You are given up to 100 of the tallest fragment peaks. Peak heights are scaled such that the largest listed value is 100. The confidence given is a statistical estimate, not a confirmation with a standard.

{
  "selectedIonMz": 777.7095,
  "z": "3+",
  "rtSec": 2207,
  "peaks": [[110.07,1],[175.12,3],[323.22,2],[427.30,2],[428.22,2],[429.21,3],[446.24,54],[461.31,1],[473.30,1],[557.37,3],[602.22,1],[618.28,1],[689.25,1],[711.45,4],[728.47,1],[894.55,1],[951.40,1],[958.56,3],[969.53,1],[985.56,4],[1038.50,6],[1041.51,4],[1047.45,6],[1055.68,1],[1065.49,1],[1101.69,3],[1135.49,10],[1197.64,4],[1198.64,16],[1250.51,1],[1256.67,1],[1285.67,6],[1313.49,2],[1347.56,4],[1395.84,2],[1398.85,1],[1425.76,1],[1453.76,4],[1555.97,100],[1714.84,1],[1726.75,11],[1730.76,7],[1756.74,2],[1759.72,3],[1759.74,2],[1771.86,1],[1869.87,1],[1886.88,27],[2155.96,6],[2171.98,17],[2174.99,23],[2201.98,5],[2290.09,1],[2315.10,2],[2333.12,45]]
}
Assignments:
y1	175.12
y4-H2O	428.22
y4-NH3	429.21
y4	446.24
b1	461.31
b2-NH3	557.37
internal-PATC[Carbamidomethyl]GD	602.22
y6	618.28
b4-NH3	711.45
b4	728.47
b6	985.56
y10	1047.45
b8	1197.64
Sequences that fit:
1. [TMTpro]-RLPGPC[Carbamidomethyl]PDSPATC[Carbamidomethyl]GDPSSR [very likely]
PTMs: a TMTpro tag on the N-terminus, carbamidomethylation on C6 and carbamidomethylation on C13
Molecular formula: C89[13C]7H156N28[15N]2O33S2
Theoretical neutral mass: 2330.1068 Da
Precursor error: -0.1 ppm
Cleavages seen: 8 of 18
Neutral mass: 2330.107 Da
Residues whose order the peaks leave open: L2-G4, P5-C6, P7-D8, P10-C13, G14-D15, P16-S18

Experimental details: The specimen is from Rattus norvegicus. The sample: material: hippocampus; time: aged (70 weeks old at start); tmt mix: ethanol gavage and water gavage rats; fraction: 22. The protein sample was treated with trypsin for digestion. Which instrument? Q Exactive HF.